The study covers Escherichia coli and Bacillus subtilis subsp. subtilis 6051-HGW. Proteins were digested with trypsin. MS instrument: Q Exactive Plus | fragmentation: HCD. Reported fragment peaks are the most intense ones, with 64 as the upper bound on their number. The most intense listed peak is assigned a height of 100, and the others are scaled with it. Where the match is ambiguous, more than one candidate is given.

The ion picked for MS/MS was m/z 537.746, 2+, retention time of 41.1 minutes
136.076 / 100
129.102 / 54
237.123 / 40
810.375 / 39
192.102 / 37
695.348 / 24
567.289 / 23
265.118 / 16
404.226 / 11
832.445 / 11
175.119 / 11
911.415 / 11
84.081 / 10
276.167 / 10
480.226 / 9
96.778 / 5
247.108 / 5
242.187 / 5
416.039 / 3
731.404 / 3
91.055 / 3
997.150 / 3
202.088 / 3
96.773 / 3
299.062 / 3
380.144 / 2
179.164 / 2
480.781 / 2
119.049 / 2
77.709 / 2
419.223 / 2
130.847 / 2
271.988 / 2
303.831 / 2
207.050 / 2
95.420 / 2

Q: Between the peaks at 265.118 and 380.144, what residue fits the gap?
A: Gap: 115.026 | Match: aspartate (D) | Residue mass: 115.027

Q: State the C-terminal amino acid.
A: R, that is, arginine.

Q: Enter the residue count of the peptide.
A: 8 residues.

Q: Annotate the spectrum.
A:
- Y immonium, 136.076
- a2, 237.123
- y6, 810.375
- y5, 695.348
- y4, 567.289
- b2, 265.118
- y3, 404.226
- y1, 175.119
- y7, 911.415
- y2, 276.167
- b2-H2O, 247.108
- b3, 380.144

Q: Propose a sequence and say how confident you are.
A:
- YTDQYQTR: very strong

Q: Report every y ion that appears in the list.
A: y1, y2, y3, y4, y5, y6 and y7.

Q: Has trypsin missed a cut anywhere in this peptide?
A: Zero missed sites.